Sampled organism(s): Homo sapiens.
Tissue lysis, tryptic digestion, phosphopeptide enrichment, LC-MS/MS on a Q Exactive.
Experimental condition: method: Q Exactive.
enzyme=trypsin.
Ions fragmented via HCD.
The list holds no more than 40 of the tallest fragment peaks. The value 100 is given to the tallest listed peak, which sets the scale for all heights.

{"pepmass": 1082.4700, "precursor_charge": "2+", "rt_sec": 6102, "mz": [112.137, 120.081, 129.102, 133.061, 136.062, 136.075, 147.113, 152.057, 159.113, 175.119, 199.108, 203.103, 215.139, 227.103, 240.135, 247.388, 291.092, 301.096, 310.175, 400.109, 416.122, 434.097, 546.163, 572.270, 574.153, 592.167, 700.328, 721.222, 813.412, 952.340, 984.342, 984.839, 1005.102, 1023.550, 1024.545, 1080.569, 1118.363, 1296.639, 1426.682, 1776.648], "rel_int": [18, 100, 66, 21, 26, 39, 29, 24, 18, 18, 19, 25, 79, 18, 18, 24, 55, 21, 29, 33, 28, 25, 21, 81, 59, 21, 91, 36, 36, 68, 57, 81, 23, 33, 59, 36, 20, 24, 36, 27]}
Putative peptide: (+43.01)-DDC(+57.02)GTFEDTGPLLQFDYK
Confidence: 99%
Mods: carbamylation on the N-terminus and carbamidomethylation on C3
Mass error: +7.0 ppm
Protein match: Ribosomal RNA processing protein 1 homolog B (RRP1B, Q14684)
Peak annotations: 120.081 imm F; 700.328 y5; 572.270 y4; 129.102 y1-H2O; 574.153 b5-H2O; 136.075 imm Y; 721.222 b6-H2O; 1080.569 y9; 813.412 y6; 1023.550 y8; 147.113 y1; 310.175 y2; 434.097 b3; 1296.639 y11; 592.167 b5